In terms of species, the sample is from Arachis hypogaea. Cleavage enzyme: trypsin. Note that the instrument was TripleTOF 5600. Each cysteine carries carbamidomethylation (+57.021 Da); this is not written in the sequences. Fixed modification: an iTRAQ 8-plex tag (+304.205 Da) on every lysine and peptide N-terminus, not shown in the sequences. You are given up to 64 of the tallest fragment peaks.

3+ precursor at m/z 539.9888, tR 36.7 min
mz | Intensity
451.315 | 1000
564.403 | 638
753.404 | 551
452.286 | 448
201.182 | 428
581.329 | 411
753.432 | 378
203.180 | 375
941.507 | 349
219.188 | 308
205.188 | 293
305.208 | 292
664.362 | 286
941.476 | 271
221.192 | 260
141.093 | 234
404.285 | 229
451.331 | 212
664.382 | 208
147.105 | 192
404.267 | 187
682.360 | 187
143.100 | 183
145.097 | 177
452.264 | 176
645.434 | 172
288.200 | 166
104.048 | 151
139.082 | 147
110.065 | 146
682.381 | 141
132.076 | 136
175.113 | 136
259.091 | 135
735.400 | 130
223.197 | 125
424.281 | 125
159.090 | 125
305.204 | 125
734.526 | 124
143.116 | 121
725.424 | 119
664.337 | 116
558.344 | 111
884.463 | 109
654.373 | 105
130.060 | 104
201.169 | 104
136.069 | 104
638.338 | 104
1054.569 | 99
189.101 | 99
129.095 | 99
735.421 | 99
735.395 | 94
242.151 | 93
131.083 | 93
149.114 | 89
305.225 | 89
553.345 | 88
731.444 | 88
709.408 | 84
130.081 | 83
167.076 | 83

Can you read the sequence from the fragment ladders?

With m/z 539.9888 and charge 3+, the precursor has a neutral mass of 1616.945 Da.

Take water plus a proton (19.018) as the start and read the y series from the C-terminus:
y1 451.315: +432.297 = K(+304.21)
y2 564.403: +113.088 = L/I
y4 734.526: +170.123 = perhaps A + V, or G + L/I (order unknown)
From: last y ion; to: whole peptide (MH+); difference: 883.43 = an unread stretch

b ions, from the N-terminus, starting at a proton (1.007):
b1 452.286: +451.279 = F with the terminal +304.21
b2 581.329: +129.043 = E
b3 682.381: +101.052 = T
b4 753.404: +71.023 = A
b5 884.463: +131.059 = M
b6 941.476: +57.013 = G
b7 1054.569: +113.093 = L/I
Interval from the last b ion to the full peptide (MH+ less H2O): 545.37 = perhaps K(+304.21) + L/I (order unknown)

FETAMGILK is the matched peptide, and its calculated mass is 1616.942 Da. Note that the steps do not separate L from I.

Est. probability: 99%
Fragment annotation: 424.281 is a1, 451.315 is y1, 452.286 is b1, 564.403 is y2, 581.329 is b2, 654.373 is a3, 664.362 is b3-H2O, 682.381 is b3, 725.424 is a4, 734.526 is y4, 735.400 is b4-H2O, 753.404 is b4, 884.463 is b5, 941.476 is b6, 1054.569 is b7